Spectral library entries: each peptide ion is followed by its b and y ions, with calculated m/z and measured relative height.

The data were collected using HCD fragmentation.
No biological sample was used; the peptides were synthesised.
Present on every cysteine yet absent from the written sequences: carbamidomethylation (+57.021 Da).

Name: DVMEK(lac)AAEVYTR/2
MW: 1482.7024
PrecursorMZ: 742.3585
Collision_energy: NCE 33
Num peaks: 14
175.119 72 y1
215.103 41 b2
276.167 7 y2
346.143 10 b3
439.230 29 y3
475.186 8 b4
505.269 5 y8 2+
538.298 27 y4
667.341 23 y5
738.378 59 y6
809.415 100 y7
1009.531 56 y8
1138.574 45 y9
1269.614 26 y10

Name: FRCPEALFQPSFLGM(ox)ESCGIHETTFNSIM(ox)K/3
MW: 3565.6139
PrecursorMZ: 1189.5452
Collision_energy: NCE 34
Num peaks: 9
147.113 39 y1
294.148 100 y2
494.264 12 y4
612.290 17 y10 2+
856.423 17 y7
957.471 13 y8
1086.514 13 y9
1223.573 30 y10
1650.810 19 b14

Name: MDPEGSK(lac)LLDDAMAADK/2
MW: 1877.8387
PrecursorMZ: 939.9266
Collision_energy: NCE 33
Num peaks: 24
147.113 34 y1
247.075 21 b2
262.140 43 y2
333.177 43 y3
344.127 8 b3
404.214 65 y4
473.170 6 b4
530.192 9 b5
535.254 37 y5
606.292 35 y6
617.224 10 b6
721.319 38 y7
768.367 4 y14 2+
809.360 3 b15 2+
816.893 96 y15 2+
836.345 65 y8
930.424 15 b8
949.430 100 y9
1062.514 100 y10
1262.630 37 y11
1349.662 23 y12
1406.683 83 y13
1535.726 15 y14
1632.779 9 y15

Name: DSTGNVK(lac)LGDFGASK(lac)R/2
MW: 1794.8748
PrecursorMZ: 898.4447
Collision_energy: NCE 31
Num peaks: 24
175.119 47 y1
361.135 3 b4
375.235 7 y2
455.225 19 y8 2+
462.267 27 y3
475.178 14 b5
530.251 1 b10 2+
533.304 17 y4
574.247 49 b6
590.326 100 y5
611.825 12 y10 2+
661.359 25 y11 2+
737.394 31 y6
774.363 9 b7
811.389 2 b15 2+
840.931 8 y15 2+
852.421 13 y7
887.447 12 b8
909.442 77 y8
944.468 16 b9
1022.527 74 y9
1206.564 9 b11
1222.643 40 y10
1321.711 20 y11

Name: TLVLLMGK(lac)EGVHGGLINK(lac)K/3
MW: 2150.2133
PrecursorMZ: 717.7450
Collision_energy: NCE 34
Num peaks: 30
147.113 9 y1
215.139 100 b2
314.207 52 b3
347.229 19 y2
427.292 18 b4
461.272 24 y3
469.775 6 y8 2+
540.376 5 b5
547.819 5 y10 2+
574.356 9 y4
612.341 5 y11 2+
687.440 3 y5
712.399 10 y12 2+
732.898 2 b14 2+
740.910 47 y13 2+
744.461 6 y6
801.483 30 y7
806.430 54 y14 2+
862.972 36 y15 2+
919.514 22 y16 2+
938.542 37 y8
969.048 7 y17 2+
1037.610 4 y9
1094.632 20 y10
1223.674 17 y11
1423.790 3 y12
1464.788 2 b14
1480.812 13 y13
1611.852 4 y14
1724.936 1 y15

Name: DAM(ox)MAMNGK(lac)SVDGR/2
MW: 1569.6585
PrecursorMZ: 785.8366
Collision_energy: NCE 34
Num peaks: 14
175.119 40 y1
187.071 8 b2
232.140 62 y2
334.107 78 b3
347.167 18 y3
465.147 15 b4
533.268 23 y5
536.184 11 b5
733.384 10 y6
790.405 45 y7
904.448 51 y8
1035.489 100 y9
1106.526 77 y10
1237.566 37 y11

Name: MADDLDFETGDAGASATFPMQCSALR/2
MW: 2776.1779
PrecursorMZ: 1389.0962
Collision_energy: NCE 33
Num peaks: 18
175.119 10 y1
288.203 4 y2
359.240 4 y3
446.272 4 y4
606.303 8 y5
734.361 4 y6
865.402 2 y7
962.455 100 y8
1109.523 24 y9
1210.571 19 y10
1281.608 13 y11
1368.640 22 y12
1439.677 6 y13
1496.698 20 y14
1567.736 11 y15
1682.762 3 y16
1739.784 6 y17
1840.832 8 y18